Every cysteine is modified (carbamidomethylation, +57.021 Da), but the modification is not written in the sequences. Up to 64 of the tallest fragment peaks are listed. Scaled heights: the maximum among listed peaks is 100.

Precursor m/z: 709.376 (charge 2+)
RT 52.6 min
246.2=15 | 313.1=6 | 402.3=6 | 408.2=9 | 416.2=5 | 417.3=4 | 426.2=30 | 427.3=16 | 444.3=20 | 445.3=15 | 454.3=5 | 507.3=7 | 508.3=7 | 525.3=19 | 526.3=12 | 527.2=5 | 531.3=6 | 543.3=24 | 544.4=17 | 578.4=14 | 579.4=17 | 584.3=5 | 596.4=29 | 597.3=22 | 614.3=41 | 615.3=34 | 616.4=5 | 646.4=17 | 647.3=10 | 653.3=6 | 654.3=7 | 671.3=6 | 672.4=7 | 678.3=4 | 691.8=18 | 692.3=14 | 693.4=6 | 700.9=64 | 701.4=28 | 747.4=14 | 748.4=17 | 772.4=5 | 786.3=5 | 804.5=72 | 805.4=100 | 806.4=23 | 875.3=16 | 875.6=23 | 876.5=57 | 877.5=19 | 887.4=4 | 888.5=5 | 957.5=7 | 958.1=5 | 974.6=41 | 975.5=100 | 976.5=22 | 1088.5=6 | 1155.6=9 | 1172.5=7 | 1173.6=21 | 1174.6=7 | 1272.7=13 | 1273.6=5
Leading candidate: AASTIVAGTDEGVVK, very high, 99%
Formula: C60H104N16O23 | Explained intensity: 34% | Bonds covered: 8 of 14 | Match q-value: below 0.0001 | Source protein: Pre-mRNA-processing factor 19 (AB1Y20_015651, A0AB34K155) | Order not shown by the fragments: A1-I5, G12-V13, V14-K15
Interpreted peaks: y2+ = 246.2 | b4-H2O+ = 313.1 | y4+ = 402.3 | b5-H2O+ = 426.2 | b5+ = 444.3 | b6-H2O+ = 525.3 | y5+ = 531.3 | b6+ = 543.3 | b7-H2O+ = 596.4 | b7+ = 614.3 | y6+ = 646.4 | b8-H2O+ = 653.3 | b8+ = 671.3 | y7+ = 747.4 | b9+ = 772.4 | y8+ = 804.5 | y9+ = 875.6 | b10+ = 887.4 | y10-NH3+ = 957.5 | y10+ = 974.6 | b13+ = 1172.5

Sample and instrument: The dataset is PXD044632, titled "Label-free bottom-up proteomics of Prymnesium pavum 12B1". In terms of species, the sample is from Prymnesium parvum. Recorded for this sample: strain: 12B1; material: lyophilized cell pellet; extract: tryptic peptides (urea/SDS lysate). Enzymatic digestion was performed using trypsin. Measured on Orbitrap Fusion (CID). Fragment m/z values are accurate only to about 0.5.